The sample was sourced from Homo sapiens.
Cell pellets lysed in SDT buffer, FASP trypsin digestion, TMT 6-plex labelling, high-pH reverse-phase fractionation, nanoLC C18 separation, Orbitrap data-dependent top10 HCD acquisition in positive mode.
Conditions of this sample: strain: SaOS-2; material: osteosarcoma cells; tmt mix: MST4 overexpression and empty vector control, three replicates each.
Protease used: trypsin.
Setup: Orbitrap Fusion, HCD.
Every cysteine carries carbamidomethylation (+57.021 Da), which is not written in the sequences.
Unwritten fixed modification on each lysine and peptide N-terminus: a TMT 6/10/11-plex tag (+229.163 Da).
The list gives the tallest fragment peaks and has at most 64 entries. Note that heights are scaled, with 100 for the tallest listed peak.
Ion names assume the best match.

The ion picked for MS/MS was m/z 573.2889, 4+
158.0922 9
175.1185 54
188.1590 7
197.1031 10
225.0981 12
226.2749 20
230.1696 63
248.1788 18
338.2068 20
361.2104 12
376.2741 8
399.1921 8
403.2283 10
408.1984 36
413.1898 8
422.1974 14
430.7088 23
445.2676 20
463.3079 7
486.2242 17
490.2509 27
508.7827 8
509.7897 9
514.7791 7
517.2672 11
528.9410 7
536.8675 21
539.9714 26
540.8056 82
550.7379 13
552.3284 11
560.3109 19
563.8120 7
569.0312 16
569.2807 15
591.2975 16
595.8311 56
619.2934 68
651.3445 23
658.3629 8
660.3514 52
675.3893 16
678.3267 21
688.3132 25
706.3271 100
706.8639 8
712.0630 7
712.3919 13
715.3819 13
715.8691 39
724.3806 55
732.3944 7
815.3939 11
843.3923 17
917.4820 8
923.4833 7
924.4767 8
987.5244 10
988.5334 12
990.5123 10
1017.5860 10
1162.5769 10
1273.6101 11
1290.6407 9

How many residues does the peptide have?
It has 15 residues.

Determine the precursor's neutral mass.
2289.126 Da, which is the difference m/z − 1.00728 multiplied by 4.

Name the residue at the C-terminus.
R (arginine).

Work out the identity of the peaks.
175.1185 (y1), 403.2283 (y3), 445.2676 (y5(2+)), 509.7897 (y6(2+)), 560.3109 (y7(2+)), 595.8311 (y8(2+)), 660.3514 (y9(2+)), 724.3806 (y10(2+)), 528.9410 (y11(3+)), 361.2104 (b1), 490.2509 (b2), 619.2934 (b3), 706.3271 (b4), 422.1974 (b5(2+)), 486.2242 (b6(2+)), 158.0922 (y1-NH3), 651.3445 (y9-H2O(2+)), 715.3819 (y10-H2O(2+)), 715.8691 (y10-NH3(2+)), 688.3132 (b4-H2O), 413.1898 (b5-H2O(2+)), 591.2975 (a3), 678.3267 (a4), 569.0312 (prec-NH3(4+)), 197.1031 (SH-CO internal), 225.0981 (SH internal), 230.1696 (tag ion), 569.2807 (prec-NH3(4+) isotope)

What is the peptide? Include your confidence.
MEESHQEATEKEVER
Match confidence: confident, 99%

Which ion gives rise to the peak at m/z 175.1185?
mz=175.1185; ion=y1; description=the last residue (R), charge 1+

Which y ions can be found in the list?
y1, y3, y5, y6, y7, y8, y9, y10 and y11.

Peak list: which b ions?
b1, b2, b3, b4, b5 and b6.

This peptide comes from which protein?
Non-structural maintenance of chromosomes element 4 homolog A (NSMCE4A, Q9NXX6), residues 255 to 269.